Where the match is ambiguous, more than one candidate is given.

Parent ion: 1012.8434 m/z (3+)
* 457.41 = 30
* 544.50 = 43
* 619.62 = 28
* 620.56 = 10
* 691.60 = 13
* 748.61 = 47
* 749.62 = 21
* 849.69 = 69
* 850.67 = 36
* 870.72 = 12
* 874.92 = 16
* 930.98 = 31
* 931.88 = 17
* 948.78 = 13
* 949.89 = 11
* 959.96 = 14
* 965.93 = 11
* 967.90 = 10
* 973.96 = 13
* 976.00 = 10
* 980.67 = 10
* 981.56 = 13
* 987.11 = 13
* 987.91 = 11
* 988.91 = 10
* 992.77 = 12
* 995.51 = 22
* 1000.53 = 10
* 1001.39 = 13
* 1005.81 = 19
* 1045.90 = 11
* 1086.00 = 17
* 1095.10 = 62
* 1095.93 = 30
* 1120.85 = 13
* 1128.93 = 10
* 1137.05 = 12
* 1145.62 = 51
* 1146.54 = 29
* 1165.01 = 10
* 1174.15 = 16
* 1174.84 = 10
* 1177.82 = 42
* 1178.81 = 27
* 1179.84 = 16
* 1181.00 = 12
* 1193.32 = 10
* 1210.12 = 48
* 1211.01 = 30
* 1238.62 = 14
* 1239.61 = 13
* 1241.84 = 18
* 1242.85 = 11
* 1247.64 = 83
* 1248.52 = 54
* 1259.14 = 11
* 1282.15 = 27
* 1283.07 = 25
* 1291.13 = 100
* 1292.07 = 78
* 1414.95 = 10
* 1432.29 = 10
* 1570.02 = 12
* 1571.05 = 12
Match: KFPFVPGLEGM(ox)GVIEELGDGVTGFSPGQR
Estimated confidence: 0.90
Elemental formula: C137H210N34O42S
Explained intensity: 37%
Bond coverage: 10 of 28
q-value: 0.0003
Measured neutral mass: 3035.508 Da
Matched peaks: 457.41: y4, 544.50: y5, 619.62: b5, 620.56: b5 iso1, 691.60: y6, 748.61: y7, 749.62: y7 iso1, 849.69: y8, 850.67: y8 iso1, 930.98: b17(2+), 948.78: y9, 1005.81: y10, 1086.00: b21-H2O(2+), 1120.85: y11, 1165.01: b23-H2O(2+), 1177.82: y12, 1178.81: y12 iso1, 1291.13: b25(2+)

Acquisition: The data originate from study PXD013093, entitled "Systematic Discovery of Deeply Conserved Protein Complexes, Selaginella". The sample material stems from Selaginella moellendorffii. Recorded for this sample: run type: fraction series; material: green tissue; extract: native protein extract, size exclusion chromatography; fraction: SEC fraction 20. The protease here was trypsin. The mass spectrometer used for acquisition was Orbitrap Fusion Lumos. The fragment scans are low resolution (about ±0.5 m/z).